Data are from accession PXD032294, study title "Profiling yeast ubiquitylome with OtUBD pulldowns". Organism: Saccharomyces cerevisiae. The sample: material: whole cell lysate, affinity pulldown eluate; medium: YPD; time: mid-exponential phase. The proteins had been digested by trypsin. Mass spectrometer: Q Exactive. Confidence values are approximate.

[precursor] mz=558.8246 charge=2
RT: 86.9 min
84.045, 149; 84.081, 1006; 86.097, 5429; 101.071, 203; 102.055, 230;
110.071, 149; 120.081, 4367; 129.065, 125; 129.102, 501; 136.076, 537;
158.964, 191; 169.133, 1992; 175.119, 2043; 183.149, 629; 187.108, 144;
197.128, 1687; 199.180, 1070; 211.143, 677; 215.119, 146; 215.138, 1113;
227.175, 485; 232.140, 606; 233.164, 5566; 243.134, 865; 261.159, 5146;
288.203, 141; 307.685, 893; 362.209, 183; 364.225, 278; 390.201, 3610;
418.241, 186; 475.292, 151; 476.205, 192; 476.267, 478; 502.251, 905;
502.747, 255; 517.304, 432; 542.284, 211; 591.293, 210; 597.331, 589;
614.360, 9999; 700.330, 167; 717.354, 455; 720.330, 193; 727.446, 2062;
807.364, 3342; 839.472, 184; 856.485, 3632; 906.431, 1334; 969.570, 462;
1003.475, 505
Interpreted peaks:
ion	m/z
y1 +R	175.12
y3 +KD	418.24
y4 +V	517.30
y5 +P	614.36
y5(2+)	307.69
y6 +I	727.45
y6(2+)	364.23
y7 +E	856.49
y8 +L	969.57
b2 +FL	261.16
b3 +E	390.20
y5-NH3	597.33
a2	233.16
a3	362.21
internal-PV-CO	169.13
internal-IP-CO	183.15
internal-PV	197.13
internal-IP	211.14
internal-LE-CO	215.14
internal-LE	243.13
immonium E-H2O	84.05
immonium K-NH3	84.08
immonium L/I	86.10
immonium E	102.06
immonium F	120.08
Best candidate: FLEIPVKDR 0.99
Modifications: none
Calculated mass: 1115.6339 Da
Precursor mass error: +0.7 ppm
Intensity explained: 81%
Bonds covered: 7 of 8
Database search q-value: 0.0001
Organism: Saccharomyces cerevisiae
Residues whose order the peaks leave open: K7-D8